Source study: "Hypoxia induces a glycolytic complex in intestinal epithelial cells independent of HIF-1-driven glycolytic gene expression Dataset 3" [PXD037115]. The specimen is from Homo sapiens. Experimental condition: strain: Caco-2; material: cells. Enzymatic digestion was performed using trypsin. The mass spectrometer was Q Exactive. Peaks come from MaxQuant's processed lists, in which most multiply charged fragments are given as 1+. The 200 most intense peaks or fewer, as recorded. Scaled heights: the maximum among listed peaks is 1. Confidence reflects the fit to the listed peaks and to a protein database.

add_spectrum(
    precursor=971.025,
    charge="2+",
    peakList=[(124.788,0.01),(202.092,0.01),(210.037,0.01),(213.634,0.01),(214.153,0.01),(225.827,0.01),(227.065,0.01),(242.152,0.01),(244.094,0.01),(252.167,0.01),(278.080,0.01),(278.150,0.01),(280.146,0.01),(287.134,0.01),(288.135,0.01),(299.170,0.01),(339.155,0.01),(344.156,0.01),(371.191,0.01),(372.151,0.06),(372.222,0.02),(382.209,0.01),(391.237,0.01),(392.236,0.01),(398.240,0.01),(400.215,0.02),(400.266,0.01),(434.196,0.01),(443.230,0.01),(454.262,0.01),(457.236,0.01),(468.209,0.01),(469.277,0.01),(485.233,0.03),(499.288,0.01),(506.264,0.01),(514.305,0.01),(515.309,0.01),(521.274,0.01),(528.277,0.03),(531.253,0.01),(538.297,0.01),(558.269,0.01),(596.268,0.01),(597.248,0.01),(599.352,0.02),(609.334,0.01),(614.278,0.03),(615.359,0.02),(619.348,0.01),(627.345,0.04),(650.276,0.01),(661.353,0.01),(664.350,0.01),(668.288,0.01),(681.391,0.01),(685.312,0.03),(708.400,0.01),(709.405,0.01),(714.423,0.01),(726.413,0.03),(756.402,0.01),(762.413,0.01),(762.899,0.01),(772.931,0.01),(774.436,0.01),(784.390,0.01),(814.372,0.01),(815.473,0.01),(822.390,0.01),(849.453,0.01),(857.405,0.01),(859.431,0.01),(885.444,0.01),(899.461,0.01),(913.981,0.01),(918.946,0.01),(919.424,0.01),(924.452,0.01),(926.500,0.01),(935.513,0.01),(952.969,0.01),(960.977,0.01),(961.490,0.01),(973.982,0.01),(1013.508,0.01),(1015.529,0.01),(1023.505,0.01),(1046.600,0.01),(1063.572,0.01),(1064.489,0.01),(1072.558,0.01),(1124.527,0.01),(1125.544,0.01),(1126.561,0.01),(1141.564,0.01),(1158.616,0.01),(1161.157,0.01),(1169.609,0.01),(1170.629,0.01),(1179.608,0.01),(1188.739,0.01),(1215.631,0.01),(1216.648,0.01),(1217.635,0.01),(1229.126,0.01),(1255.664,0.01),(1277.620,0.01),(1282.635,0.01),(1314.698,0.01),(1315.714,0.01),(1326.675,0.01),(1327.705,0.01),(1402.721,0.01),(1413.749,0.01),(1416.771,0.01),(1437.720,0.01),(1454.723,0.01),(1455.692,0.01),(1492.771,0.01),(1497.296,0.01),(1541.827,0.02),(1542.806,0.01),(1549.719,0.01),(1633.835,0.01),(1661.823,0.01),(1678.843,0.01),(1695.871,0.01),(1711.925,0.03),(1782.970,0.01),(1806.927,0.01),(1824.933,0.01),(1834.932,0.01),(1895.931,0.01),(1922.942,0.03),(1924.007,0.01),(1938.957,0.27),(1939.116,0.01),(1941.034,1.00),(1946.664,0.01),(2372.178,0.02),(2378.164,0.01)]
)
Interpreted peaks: 400.266 [y3 +PKR], 514.305 [y4 +N], 615.359 [y5 +T], 714.423 [y6 +V], 815.473 [y7 +T], 1158.616 [y10 +DDL], 1215.631 [y11 +G], 1314.698 [y12 +V], 1541.827 [y14 +QV], 1711.925 [y16 +GI], 1782.970 [y17 +A], 287.134 [b4], 400.215 [b5 +I], 528.277 [b6 +Q], 627.345 [b7 +V], 726.413 [b8 +V], 762.413 [y14-H2O++], 762.899 [y14-NH3++], 926.500 [y18-H2O++], 382.209 [b5-H2O], 609.334 [b7-H2O], 708.400 [b8-H2O], 372.222 [a5], 599.352 [a7], 1941.034 [prec]
Leading candidate: ASAGIQVVGDDLTVTNPKR
Reliability: 90%
Also possible: n/a
Mods: none; Formula: C82H141N25O29; Monoisotopic mass: 1940.0327 Da; Intensity explained: 58%; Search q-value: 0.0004; From protein: Alpha-enolase (ENO1, P06733); Location: 309-327; Species: Homo sapiens; Measured neutral mass: 1940.035 Da